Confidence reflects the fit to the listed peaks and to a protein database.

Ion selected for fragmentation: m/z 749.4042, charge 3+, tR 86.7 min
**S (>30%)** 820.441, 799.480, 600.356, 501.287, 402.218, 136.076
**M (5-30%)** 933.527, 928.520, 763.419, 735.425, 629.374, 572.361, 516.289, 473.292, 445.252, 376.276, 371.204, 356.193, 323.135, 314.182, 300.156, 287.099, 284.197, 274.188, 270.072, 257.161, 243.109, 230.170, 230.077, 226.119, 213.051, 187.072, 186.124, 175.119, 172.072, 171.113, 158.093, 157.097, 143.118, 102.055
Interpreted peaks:
175.119 y1+ +R
274.188 y2+ +V
445.252 y4+ +GN
516.289 y5+ +A
629.374 y6+ +I
799.480 y8+ +GL
928.520 y9+ +E
402.218 b2+ +[TMT6plex]-GD
501.287 b3+ +V
600.356 b4+ +V
763.419 b5+ +Y
820.441 b6+ +G
933.527 b7+ +I
158.093 y1-NH3+
257.161 y2-NH3+
371.204 y3-NH3+
473.292 a3+
572.361 a4+
735.425 a5+
143.118 internal-GI-CO
157.097 internal-GV
171.113 internal-GI
172.072 internal-GN
187.072 internal-EG
230.077 internal-ND
243.109 internal-AGN
284.197 internal-GLI
287.099 internal-NDG
300.156 internal-EGL
356.193 internal-IAGN
102.055 immonium E
136.076 immonium Y
230.170 tag ion
Peptide call: [TMT6plex]-GDVVYGINDGVEGLIAGNVR
Certainty: 99%
Monoisotopic mass: 2245.1906 Da | Error: +0.1 ppm | Share of listed intensity explained: 94% | Backbone bonds with an ion: 13 of 19 | Order taken from the database: G1-D2, N8-V11, G13-L14, G17-N18

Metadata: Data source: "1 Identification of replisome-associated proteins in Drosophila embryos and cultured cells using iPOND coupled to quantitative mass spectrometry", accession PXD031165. The sample is from Drosophila melanogaster. Experimental condition: material: whole embryos; time: 3-5 h after egg laying (post-MZT); extract: iPOND streptavidin pull-down of EdU-labelled nascent chromatin; multiplexed conditions: EdU pulse and thymidine chase replicates. Proteins were cut into peptides with trypsin. Tandem mass spectra were obtained by HCD.